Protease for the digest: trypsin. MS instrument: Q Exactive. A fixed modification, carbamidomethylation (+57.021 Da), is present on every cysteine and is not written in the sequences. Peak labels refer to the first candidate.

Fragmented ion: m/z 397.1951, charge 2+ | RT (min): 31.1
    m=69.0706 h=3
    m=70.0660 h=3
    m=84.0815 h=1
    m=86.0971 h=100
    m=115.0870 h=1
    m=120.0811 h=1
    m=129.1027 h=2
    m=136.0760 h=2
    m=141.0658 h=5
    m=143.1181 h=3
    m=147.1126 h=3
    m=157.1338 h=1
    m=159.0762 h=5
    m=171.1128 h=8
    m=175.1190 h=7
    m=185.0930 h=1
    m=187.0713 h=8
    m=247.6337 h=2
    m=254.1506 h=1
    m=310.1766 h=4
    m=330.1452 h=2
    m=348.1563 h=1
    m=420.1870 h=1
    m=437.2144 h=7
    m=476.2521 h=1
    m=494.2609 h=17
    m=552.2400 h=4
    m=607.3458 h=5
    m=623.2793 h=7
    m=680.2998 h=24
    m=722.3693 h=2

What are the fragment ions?
L/I immonium (86.0971), F immonium (120.0811), a2 (143.1181), int(AD-CO) (159.0762), b2 (171.1128), y1 (175.1190), int(AD) (187.0713), y3-NH3 (420.1870), y3 (437.2144), y4 (552.2400), y5 (623.2793), y6 (680.2998)

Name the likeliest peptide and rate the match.
IGADFDR [0.99]

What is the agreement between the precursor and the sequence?
Error in ppm: -1.2 (calculated m/z 397.1956).

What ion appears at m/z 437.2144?
m/z 437.2144, ion y3, the last 3 residues (FDR), charge 1+.

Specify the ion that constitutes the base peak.
m/z 86.0971 is L/I immonium: the immonium ion of leucine or isoleucine.

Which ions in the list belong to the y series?
y1, y3, y4, y5 and y6.